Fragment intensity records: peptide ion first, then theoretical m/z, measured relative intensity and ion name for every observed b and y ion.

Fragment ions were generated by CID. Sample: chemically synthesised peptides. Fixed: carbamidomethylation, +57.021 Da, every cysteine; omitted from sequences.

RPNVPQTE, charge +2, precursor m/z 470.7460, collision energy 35
#1 148.060; 13 y1
#2 249.108; 70 y2
#3 254.161; 22 b2
#4 282.666; 2 b5 2+
#5 346.696; 4 b6 2+
#6 368.204; 11 b3
#7 377.167; 4 y3
#8 397.219; 80 b7 2+
#9 564.325; 4 b5
#10 573.288; 4 y5
#11 687.331; 9 y6
#12 692.384; 100 b6
#13 793.432; 41 b7

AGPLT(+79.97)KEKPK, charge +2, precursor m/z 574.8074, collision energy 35
#1 226.119; 56 b3
#2 244.166; 88 y2
#3 315.203; 2 y5 2+
#4 324.659; 1 b6 2+
#5 339.203; 10 b4
#6 372.261; 56 y3
#7 389.181; 6 b7 2+
#8 405.710; 63 y6 2+
#9 453.228; 46 b8 2+
#10 462.252; 99 y7 2+
#11 501.303; 39 y4
#12 501.755; 26 b9 2+
#13 510.778; 100 y8 2+
#14 520.217; 11 b5
#15 539.289; 21 y9 2+
#16 629.398; 39 y5
#17 648.312; 16 b6
#18 777.354; 60 b7
#19 810.412; 14 y6
#20 905.449; 93 b8
#21 923.496; 9 y7
#22 1002.502; 5 b9
#23 1020.549; 9 y8

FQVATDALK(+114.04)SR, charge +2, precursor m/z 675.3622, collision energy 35
#1 262.151; 25 y2
#2 276.134; 79 b2
#3 344.709; 1 y5 2+
#4 375.203; 44 b3
#5 446.240; 16 b4
#6 452.746; 4 y7 2+
#7 488.265; 3 y8 2+
#8 504.289; 61 y3
#9 537.799; 19 y9 2+
#10 547.287; 9 b5
#11 588.306; 3 b10 2+
#12 601.828; 17 y10 2+
#13 617.373; 66 y4
#14 662.314; 12 b6
#15 688.410; 36 y5
#16 733.352; 10 b7
#17 803.437; 41 y6
#18 846.436; 21 b8
#19 904.485; 72 y7
#20 975.522; 100 y8
#21 1074.590; 98 y9
#22 1088.573; 39 b9
#23 1175.605; 5 b10
#24 1202.649; 6 y10

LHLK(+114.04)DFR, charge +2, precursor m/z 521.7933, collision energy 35
#1 175.119; 4 y1
#2 251.150; 27 b2
#3 303.690; 1 b4 2+
#4 322.187; 100 y2
#5 364.234; 14 b3
#6 437.214; 6 y3
#7 465.251; 31 y6 2+
#8 606.372; 4 b4
#9 679.352; 15 y4
#10 721.399; 80 b5
#11 792.436; 46 y5
#12 868.468; 3 b6

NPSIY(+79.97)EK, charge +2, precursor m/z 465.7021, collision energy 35
#1 147.113; 2 y1
#2 212.103; 21 b2
#3 276.155; 3 y2
#4 299.135; 3 b3
#5 360.154; 7 y5 2+
#6 408.681; 100 y6 2+
#7 412.219; 3 b4
#8 519.185; 47 y3
#9 632.269; 27 y4
#10 719.301; 52 y5
#11 784.291; 3 b6
#12 816.354; 4 y6

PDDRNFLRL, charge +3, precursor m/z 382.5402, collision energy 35
#1 213.087; 3 b2
#2 242.611; 2 b4 2+
#3 288.203; 2 y2
#4 299.633; 2 b5 2+
#5 328.114; 1 b3
#6 373.167; 3 b6 2+
#7 401.287; 7 y3
#8 409.753; 8 y6 2+
#9 467.267; 40 y7 2+
#10 507.759; 1 b8 2+
#11 524.780; 100 y8 2+
#12 548.355; 2 y4

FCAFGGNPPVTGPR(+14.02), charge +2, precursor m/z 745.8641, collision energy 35
#1 286.187; 2 y2
#2 308.106; 2 b2
#3 343.209; 5 y3
#4 369.219; 3 y7 2+
#5 379.143; 6 b3
#6 444.257; 9 y4
#7 526.212; 4 b4
#8 556.796; 1 y11 2+
#9 583.233; 2 b5
#10 592.315; 3 y12 2+
#11 640.255; 8 b6
#12 672.330; 3 y13 2+
#13 737.430; 100 y7
#14 754.298; 4 b7
#15 851.350; 13 b8
#16 908.495; 6 y9
#17 965.516; 17 y10
#18 1047.472; 7 b10
#19 1112.585; 9 y11
#20 1148.519; 4 b11
#21 1183.622; 7 y12

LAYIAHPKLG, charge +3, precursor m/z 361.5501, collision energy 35
#1 185.128; 9 b2
#2 311.687; 2 y6 2+
#3 335.190; 2 b6 2+
#4 368.229; 1 y7 2+
#5 414.271; 4 y4
#6 449.761; 100 y8 2+
#7 485.279; 45 y9 2+
#8 622.367; 3 y6